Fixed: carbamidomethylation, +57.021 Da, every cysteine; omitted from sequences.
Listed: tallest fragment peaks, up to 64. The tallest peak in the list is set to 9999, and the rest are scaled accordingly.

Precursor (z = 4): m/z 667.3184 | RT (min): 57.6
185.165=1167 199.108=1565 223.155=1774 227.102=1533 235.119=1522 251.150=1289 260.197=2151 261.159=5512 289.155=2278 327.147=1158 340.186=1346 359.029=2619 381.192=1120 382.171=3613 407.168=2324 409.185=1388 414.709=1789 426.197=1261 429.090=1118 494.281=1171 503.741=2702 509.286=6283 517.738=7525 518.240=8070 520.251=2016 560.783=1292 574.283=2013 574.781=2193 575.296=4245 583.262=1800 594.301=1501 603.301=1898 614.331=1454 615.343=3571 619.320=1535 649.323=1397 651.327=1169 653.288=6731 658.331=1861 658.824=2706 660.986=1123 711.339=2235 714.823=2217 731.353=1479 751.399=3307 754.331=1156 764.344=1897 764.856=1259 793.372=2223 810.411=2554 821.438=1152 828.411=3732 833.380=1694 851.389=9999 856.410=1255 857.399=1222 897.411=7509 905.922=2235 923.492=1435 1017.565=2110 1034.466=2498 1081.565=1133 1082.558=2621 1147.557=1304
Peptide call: (+26)-VYMGHGGKPWVSDFNHPHYQAGR [very low, 25%]
Neutral mass: 2665.244 Da
Peak labels: 261.16: a2, 289.16: b2, 327.15: b6-H2O++, 414.71: y7++, 594.30: y5, 653.29: b6-H2O, 714.82: y12++, 731.35: y6, 793.37: y21+++, 828.41: y7, 851.39: b15++, 856.41: b8, 857.40: y14++, 897.41: y15-NH3++, 905.92: y15++

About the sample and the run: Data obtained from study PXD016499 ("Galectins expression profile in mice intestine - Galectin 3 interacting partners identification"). Organism of origin: Mus musculus. Sample conditions: strain: C57BL/6; material: jejunum enterocytes. For digestion, trypsin was used. Fragmentation by HCD.